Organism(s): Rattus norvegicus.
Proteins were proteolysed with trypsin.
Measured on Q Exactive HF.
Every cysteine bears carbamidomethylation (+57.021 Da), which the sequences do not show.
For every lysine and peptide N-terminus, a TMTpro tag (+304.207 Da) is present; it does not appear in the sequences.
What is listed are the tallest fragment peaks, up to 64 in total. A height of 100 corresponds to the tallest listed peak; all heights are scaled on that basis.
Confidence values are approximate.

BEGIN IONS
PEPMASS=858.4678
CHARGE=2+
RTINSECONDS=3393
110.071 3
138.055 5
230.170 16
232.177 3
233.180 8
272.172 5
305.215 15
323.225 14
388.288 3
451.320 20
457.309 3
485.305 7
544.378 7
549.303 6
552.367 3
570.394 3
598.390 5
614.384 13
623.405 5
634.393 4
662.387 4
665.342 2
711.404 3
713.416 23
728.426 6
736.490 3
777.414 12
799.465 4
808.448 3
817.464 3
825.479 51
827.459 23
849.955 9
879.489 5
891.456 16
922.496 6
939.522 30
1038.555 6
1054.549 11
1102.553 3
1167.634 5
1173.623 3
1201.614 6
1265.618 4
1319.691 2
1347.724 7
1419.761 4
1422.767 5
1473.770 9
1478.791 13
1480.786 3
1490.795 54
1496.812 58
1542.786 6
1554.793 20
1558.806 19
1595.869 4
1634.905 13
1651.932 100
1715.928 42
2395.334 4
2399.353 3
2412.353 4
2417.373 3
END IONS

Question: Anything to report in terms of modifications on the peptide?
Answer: Yes, namely oxidation on M2.

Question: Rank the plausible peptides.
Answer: PM(+15.99)IDNPNYK, probability 90% or P(+15.99)MIDNPNYK, probability 5%
Localization is not certain.

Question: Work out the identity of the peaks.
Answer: 305.22 (cleaved tag) | 451.32 (y1) | 485.31 (b2-CH4SO) | 549.30 (b2) | 598.39 (b3-CH4SO) | 614.38 (y2) | 634.39 (a3) | 662.39 (b3) | 711.40 (y3-NH3) | 713.42 (b4-CH4SO) | 728.43 (y3) | 777.41 (b4) | 808.45 (y4-NH3) | 825.48 (y4) | 827.46 (b5-CH4SO) | 849.96 (precursor-NH3 2+) | 891.46 (b5) | 922.50 (y5-NH3) | 939.52 (y5) | 1038.56 (b7-CH4SO) | 1054.55 (y6) | 1102.55 (b7) | 1167.63 (y7) | 1201.61 (b8-CH4SO) | 1265.62 (b8) | 1715.93 (precursor)